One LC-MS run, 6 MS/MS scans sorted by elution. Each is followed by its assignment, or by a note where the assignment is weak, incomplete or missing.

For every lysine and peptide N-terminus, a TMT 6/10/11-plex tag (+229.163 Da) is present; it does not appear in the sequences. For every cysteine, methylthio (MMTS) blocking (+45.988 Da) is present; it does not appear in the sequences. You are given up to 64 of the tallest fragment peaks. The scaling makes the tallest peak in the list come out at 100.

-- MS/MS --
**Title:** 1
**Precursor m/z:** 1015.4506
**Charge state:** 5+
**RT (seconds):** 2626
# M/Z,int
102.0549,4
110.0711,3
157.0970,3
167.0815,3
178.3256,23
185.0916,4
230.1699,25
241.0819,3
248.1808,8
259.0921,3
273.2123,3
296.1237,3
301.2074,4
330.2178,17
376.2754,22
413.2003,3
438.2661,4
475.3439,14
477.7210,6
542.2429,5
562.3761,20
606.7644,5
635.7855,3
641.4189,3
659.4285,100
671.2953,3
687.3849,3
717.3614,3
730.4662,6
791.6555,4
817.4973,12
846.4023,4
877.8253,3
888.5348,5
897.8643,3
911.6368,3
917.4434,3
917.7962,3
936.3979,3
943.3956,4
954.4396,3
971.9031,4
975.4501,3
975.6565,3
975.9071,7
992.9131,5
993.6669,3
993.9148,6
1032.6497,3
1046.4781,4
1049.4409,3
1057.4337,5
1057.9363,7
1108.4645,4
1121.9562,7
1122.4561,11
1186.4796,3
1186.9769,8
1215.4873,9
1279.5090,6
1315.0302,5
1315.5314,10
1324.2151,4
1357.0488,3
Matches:
1. AHEEEEEEEEENRDEEEGEATT[+79.9663]EEDDKEEAVASAPSVK picked at isotope +1, possible
2. AHEEEEEEEEENRDEEEGEAT[+79.9663]TEEDDKEEAVASAPSVK picked at isotope +1, possible
The fragments leave the site open.
Precursor neutral mass: 5072.217 Da (M+1 peak)
Ion assignments for the leading candidate: 102.0549 (imm. E); 110.0711 (imm. H); 157.0970 (internal-PS-28); 167.0815 (internal-PS-18); 185.0916 (internal-PS); 230.1699 (tag ion); 241.0819 (internal-EE-18); 259.0921 (internal-EE); 273.2123 (a1); 301.2074 (b1); 330.2178 (y4^2); 376.2754 (y1); 413.2003 (b5^2); 438.2661 (b2); 475.3439 (y2); 477.7210 (b6^2); 542.2429 (b7^2); 562.3761 (y3); 606.7644 (b8^2); 641.4189 (y4-18); 659.4285 (y4); 687.3849 (internal-KEEA); 717.3614 (internal-EDDK); 730.4662 (y5); 817.4973 (y6); 888.5348 (y7); 954.4396 (b6); 992.9131 (b14^2); 1057.4337 (b15^2); 1057.9363 (b15^2+i); 1121.9562 (b16^2); 1122.4561 (b16^2+i); 1186.4796 (b17^2); 1186.9769 (b17^2+i); 1279.5090 (b19^2); 1315.0302 (b20^2); 1315.5314 (b20^2+i); 1357.0488 (b21-17^2)

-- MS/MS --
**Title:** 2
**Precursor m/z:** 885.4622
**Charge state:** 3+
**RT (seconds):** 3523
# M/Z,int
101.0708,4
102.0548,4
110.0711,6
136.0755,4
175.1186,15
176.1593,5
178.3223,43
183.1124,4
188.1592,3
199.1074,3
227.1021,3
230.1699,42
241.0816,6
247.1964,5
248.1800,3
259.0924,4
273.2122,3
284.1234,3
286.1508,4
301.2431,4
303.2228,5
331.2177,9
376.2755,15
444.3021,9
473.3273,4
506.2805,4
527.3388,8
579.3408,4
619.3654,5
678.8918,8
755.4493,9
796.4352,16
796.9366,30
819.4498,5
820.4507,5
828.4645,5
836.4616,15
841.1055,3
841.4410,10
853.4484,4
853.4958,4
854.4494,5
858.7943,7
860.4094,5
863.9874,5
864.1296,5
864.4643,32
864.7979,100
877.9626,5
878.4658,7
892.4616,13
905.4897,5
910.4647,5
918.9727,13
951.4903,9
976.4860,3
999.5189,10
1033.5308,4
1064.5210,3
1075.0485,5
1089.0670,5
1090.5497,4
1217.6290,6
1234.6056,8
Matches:
1. TLM[+15.9949]LN[+0.9840]EDKPADDYSAVLQR, probable
Precursor neutral mass: 2653.365 Da
Ion assignments: 101.0708 (imm. Q); 102.0548 (imm. E); 136.0755 (imm. Y); 175.1186 (y1); 230.1699 (tag ion); 286.1508 (y2-17); 303.2228 (a1); 331.2177 (b1); 444.3021 (b2); 527.3388 (b3-64); 755.4493 (b5-64); 796.4352 (y12^2); 796.9366 (y12^2+i); 819.4498 (b5); 836.4616 (y7); 864.1296 (p-64^3); 951.4903 (y8); 999.5189 (b7-64); 1234.6056 (y11)

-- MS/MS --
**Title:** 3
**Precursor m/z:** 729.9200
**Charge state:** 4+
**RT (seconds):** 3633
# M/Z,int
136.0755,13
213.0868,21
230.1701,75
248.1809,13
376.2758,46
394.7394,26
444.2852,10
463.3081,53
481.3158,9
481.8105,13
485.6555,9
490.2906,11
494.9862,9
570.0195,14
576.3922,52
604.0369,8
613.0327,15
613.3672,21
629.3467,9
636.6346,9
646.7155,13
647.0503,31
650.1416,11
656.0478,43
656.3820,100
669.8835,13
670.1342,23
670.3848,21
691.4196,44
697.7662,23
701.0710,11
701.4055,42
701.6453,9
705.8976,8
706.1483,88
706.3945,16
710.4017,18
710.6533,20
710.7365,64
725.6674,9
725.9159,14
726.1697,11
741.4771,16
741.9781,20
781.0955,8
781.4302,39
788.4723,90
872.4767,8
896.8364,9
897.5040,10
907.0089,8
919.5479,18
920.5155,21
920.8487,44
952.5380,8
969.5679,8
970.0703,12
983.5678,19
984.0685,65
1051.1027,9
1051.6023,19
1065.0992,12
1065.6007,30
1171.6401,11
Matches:
1. FKLNYKPQ[+0.9840]EEYPDLSK, likely
2. FKLN[+0.9840]YKPQEEYPDLSK, unlikely
The fragments leave the site open.
Precursor neutral mass: 2915.651 Da
Ion assignments for the leading candidate: 136.0755 (imm. Y); 230.1701 (tag ion); 376.2758 (y1); 394.7394 (y5^2); 463.3081 (y2); 481.3158 (b4^2); 570.0195 (b8^3); 576.3922 (y3); 613.0327 (b9^3); 613.3672 (b9^3+i); 656.0478 (b10^3); 656.3820 (b10^3+i); 691.4196 (y4); 710.4017 (b11^3); 725.6674 (p-17^4); 725.9159 (p-17^4+i); 726.1697 (p-17^4+2i); 741.4771 (b6^2); 741.9781 (b6^2+i); 781.0955 (b13^3); 788.4723 (y5); 983.5678 (b10^2); 1065.0992 (b11^2); 1065.6007 (b11^2+i)

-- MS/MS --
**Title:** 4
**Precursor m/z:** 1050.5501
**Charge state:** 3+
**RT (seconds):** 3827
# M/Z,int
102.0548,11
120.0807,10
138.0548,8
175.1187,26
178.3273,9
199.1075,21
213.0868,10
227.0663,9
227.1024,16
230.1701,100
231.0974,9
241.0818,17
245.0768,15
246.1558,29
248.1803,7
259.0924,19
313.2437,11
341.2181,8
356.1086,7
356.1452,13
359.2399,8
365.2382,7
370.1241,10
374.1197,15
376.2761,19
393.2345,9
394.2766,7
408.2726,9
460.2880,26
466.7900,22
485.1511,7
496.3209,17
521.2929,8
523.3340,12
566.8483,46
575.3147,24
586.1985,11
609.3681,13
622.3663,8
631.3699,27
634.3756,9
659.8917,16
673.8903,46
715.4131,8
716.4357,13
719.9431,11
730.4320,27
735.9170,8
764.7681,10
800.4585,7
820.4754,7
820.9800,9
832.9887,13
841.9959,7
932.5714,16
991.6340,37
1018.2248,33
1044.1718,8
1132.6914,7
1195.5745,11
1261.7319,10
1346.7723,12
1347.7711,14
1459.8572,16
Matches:
1. YAGLKPEELPT[+79.9663]CESLKDTIAR picked at isotope +2, confident
Precursor neutral mass: 3148.628 Da (M+2 peak)
Ion assignments: 102.0548 (imm. E); 175.1187 (y1); 199.1075 (internal-PE-28); 227.1024 (internal-PE); 230.1701 (tag ion); 231.0974 (internal-EE-28); 241.0818 (internal-EE-18); 246.1558 (y2); 259.0924 (internal-EE); 356.1452 (internal-PEE); 359.2399 (y3); 365.2382 (a1); 393.2345 (b1); 460.2880 (y4); 466.7900 (y6^2); 496.3209 (b5^2); 521.2929 (b3); 523.3340 (y7^2); 566.8483 (y8^2); 575.3147 (y5); 609.3681 (b7^2); 622.3663 (y9-18^2); 631.3699 (y9^2); 634.3756 (b4); 673.8903 (b8^2); 730.4320 (b9^2); 820.4754 (b11-98^2); 820.9800 (b11-98^2+i); 932.5714 (y6); 991.6340 (b5); 1132.6914 (y8); 1261.7319 (y9); 1346.7723 (b8); 1347.7711 (b8+i); 1459.8572 (b9)

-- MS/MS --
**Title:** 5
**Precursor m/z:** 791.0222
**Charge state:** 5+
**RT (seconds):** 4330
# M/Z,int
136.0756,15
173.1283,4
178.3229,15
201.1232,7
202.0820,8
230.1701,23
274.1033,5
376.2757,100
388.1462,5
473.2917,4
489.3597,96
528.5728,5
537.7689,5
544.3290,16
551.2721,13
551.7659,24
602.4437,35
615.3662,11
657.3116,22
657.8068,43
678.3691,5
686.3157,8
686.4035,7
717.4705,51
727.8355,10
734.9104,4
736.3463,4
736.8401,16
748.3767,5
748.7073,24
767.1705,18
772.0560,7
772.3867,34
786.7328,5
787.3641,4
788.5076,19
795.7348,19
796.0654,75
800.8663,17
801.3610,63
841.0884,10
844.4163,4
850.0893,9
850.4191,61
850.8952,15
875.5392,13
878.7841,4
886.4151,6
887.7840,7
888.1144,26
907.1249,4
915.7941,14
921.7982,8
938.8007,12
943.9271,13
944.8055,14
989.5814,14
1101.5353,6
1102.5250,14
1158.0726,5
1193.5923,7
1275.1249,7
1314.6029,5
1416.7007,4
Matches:
1. Q[+0.9840]REEQAEPDGTEVADKAAYLTSLNSADLLK, possible
2. QREEQ[+0.9840]AEPDGTEVADKAAYLTSLNSADLLK, possible
The fragments leave the site open.
Precursor neutral mass: 3950.075 Da
Ion assignments for the leading candidate: 136.0756 (imm. Y); 173.1283 (internal-SL-28); 201.1232 (internal-SL); 202.0820 (internal-NS); 230.1701 (tag ion); 274.1033 (internal-DGT); 376.2757 (y1); 388.1462 (internal-NSAD); 473.2917 (internal-DK); 489.3597 (y2); 544.3290 (internal-ADK); 551.2721 (b7^2); 602.4437 (y3); 615.3662 (internal-ADKA); 657.3116 (b9^2); 717.4705 (y4); 727.8355 (b11-17^2); 736.3463 (b11^2); 748.3767 (b16^3); 772.0560 (b17^3); 788.5076 (y5); 795.7348 (b18^3); 800.8663 (b12^2); 850.0893 (b19^3); 875.5392 (y6); 887.7840 (b20^3); 989.5814 (y7); 1101.5353 (b7); 1416.7007 (b22-17^2)

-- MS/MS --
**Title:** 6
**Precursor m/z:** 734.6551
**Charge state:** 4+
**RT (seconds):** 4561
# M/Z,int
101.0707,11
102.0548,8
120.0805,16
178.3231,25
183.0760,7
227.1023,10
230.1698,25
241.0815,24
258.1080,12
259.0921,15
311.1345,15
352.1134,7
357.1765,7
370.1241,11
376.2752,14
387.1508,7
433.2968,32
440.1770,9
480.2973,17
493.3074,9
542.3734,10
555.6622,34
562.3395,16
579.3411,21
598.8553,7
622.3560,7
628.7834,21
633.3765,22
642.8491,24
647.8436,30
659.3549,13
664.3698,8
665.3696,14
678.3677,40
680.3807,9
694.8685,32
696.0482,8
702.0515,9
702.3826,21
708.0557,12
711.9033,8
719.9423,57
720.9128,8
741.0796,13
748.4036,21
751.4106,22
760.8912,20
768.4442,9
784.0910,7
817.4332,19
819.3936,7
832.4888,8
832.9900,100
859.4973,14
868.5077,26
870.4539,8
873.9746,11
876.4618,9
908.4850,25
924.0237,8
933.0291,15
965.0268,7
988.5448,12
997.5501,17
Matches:
1. ET[+79.9663]KVSPNPELLSLLQN[+0.9840]AEGK, probable
Precursor neutral mass: 2934.591 Da
Ion assignments: 101.0707 (imm. Q); 102.0548 (imm. E); 230.1698 (tag ion); 258.1080 (internal-AEG); 357.1765 (internal-LQN[+0.9840]); 376.2752 (y1); 433.2968 (y2); 493.3074 (b5-98^2); 562.3395 (y3); 598.8553 (b7-98^2); 633.3765 (y4); 647.8436 (b7^2); 664.3698 (internal-PNPELL); 711.9033 (b9-98^2); 748.4036 (y5); 760.8912 (b9^2); 768.4442 (b10-98^2); 817.4332 (b10^2); 868.5077 (b12-98^2); 873.9746 (b11^2); 876.4618 (y6); 908.4850 (b12-18^2); 965.0268 (b13-18^2)

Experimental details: Sample source (organism): Mus musculus. Sample details: strain: C57BL/6J; material: quadriceps muscle; extract: TiO2 phosphopeptide enrichment (acetyl-lysine flow-through); sex: male; mixed groups: young, aged, aged + Corylin, pooled reference. Digested with trypsin. Mass spectrometer: Orbitrap Fusion Lumos.